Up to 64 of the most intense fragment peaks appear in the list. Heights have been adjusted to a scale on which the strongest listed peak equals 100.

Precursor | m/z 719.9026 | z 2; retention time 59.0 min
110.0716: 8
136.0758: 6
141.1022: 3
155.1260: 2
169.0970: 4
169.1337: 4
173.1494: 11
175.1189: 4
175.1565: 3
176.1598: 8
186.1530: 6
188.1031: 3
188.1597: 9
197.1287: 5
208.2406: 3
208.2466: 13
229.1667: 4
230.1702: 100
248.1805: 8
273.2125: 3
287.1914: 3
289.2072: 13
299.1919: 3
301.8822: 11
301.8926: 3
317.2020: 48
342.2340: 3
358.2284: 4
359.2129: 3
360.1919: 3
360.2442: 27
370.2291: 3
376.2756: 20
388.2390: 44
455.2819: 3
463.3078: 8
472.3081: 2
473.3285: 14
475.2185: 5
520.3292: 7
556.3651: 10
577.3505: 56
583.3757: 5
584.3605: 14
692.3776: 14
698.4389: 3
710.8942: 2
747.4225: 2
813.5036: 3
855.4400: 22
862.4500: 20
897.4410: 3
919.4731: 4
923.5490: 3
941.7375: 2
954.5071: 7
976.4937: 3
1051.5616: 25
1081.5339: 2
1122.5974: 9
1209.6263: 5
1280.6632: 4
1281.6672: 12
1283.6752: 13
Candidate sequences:
1. [+229.1629]-SAPVYDGGSK[+229.1629], near certain, 99%
PTMs: a TMT 6/10/11-plex tag on the N-terminus and a TMT 6/10/11-plex tag on K10; Formula: C58[13C]8H105N13[15N]2O20; Matched intensity: 72%; Bond coverage: 9 of 9; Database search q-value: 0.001; Measured neutral mass: 1437.791 Da; Termini: one end was not made by the enzyme; Order not fixed by the main ion series: none
Ion assignments: 376.2756 [y1], 463.3078 [y2], 520.3292 [y3], 577.3505 [y4], 692.3776 [y5], 855.4400 [y6], 954.5071 [y7], 1051.5616 [y8], 1122.5974 [y9], 317.2020 [b1], 388.2390 [b2], 584.3605 [b4], 747.4225 [b5], 862.4500 [b6], 919.4731 [b7], 976.4937 [b8], 370.2291 [b2-18], 289.2072 [a1], 360.2442 [a2], 556.3651 [a4], 710.8942 [precursor-18(2+)], 141.1022 [AP-28 internal], 169.0970 [AP internal], 169.1337 [PV-28 internal], 197.1287 [PV internal], 360.1919 [PVY internal], 475.2185 [PVYD internal], 136.0758 [Y immonium], 230.1702 [cleaved tag]

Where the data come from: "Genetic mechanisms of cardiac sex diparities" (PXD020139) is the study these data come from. Species of origin: Mus musculus. Recorded for this sample: material: heart; mixed conditions: sexes and strains or genotypes in one TMT set; fraction: 3. Peptides were produced with trypsin as the protease. The instrument was Q Exactive HF, and the fragmentation method was HCD.